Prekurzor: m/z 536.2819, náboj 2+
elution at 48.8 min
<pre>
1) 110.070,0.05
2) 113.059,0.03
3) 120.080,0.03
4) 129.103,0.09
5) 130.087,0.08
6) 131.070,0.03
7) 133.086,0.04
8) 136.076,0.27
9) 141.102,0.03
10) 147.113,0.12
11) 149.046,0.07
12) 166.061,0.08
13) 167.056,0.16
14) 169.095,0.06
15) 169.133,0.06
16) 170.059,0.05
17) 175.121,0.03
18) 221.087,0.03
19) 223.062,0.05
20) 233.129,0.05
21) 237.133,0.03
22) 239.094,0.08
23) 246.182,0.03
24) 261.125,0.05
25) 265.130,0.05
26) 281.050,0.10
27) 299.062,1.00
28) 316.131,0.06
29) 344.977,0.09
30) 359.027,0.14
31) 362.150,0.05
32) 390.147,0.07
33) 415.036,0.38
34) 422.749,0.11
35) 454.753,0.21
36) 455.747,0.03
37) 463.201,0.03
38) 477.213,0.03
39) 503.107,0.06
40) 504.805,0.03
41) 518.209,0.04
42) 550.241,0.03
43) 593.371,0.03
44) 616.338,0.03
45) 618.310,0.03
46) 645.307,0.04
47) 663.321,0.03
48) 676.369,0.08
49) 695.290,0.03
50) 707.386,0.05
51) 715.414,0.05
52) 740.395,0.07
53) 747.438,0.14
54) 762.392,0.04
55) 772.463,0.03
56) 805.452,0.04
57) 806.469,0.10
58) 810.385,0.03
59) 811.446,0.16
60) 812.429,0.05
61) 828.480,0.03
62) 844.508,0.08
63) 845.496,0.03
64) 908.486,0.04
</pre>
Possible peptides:
#1 YPAM(+15.99)FSLVK	0.99
Elemental formula: C51H78N10O13S
Theoretical neutral mass: 1070.5471 Da
Bonds covered: 6 of 8
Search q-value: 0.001
Neutral mass: 1070.549 Da
Labelled peaks:
147.11 → y1+
246.18 → y2+
593.37 → y5+
740.40 → y6+
811.45 → y7+
908.49 → y8+
454.75 → y8++
261.13 → b2+
129.10 → y1-H2O+
130.09 → y1-NH3+
747.44 → y7-CH4SO+
422.75 → y8-CH4SO++
695.29 → b6-H2O+
233.13 → a2+
316.13 → internal-PAM(+15.99)
463.20 → internal-PAM(+15.99)F
663.32 → internal-PAM(+15.99)FSL
120.08 → imm. F
136.08 → imm. Y

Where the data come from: Protease for the digest: trypsin. MS/MS acquired on LTQ Orbitrap.